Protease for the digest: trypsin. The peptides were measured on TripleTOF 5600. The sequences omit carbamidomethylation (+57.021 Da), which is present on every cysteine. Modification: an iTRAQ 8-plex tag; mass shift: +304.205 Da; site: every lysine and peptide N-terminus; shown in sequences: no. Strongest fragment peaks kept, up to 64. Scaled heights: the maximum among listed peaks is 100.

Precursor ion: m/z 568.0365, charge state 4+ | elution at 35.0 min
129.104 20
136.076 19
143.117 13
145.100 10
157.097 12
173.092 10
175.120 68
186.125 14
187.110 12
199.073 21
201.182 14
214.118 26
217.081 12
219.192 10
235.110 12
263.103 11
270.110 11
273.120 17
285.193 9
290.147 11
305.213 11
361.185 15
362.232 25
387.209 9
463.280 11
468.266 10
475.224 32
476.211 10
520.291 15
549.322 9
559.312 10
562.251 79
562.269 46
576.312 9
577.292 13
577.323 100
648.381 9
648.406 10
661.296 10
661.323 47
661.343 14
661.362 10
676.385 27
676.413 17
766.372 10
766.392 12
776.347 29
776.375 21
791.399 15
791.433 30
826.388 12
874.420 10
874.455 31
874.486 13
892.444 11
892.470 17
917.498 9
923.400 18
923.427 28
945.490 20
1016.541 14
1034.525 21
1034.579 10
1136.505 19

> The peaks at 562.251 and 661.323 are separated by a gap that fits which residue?
The difference is 99.072, which corresponds to valine (V), residue mass 99.068.

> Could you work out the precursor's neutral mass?
2268.117 Da, i.e. (m/z − 1.00728) × 4.

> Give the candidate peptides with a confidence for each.
GTGGVDTAAVGGVFDVSNADR - confident, 99%

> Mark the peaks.
577.323 [b4], 562.251 [y5], 175.120 [y1], 661.323 [y6], 475.224 [y4], 874.455 [b7-H2O], 791.433 [b6], 776.347 [y7], 923.427 [y8], 676.385 [b5], 214.118 [int. GGV], 362.232 [b1], 1034.525 [b9], 945.490 [b8-H2O], 892.470 [b7], 273.120 [y2-NH3], 361.185 [y3], 1016.541 [b9-H2O], 157.097 [int. GV], 217.081 [int. DT], 305.213 [intact tag], 290.147 [y2], 463.280 [b2], 263.103 [int. FD], 173.092 [int. TA], 559.312 [b4-H2O]

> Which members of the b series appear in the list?
b1, b2, b4, b5, b6, b7 and b9.

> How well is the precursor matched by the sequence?
Theory gives m/z 568.0395; the error is then -5.3 ppm.

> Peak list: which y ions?
y1, y2, y3, y4, y5, y6, y7 and y8.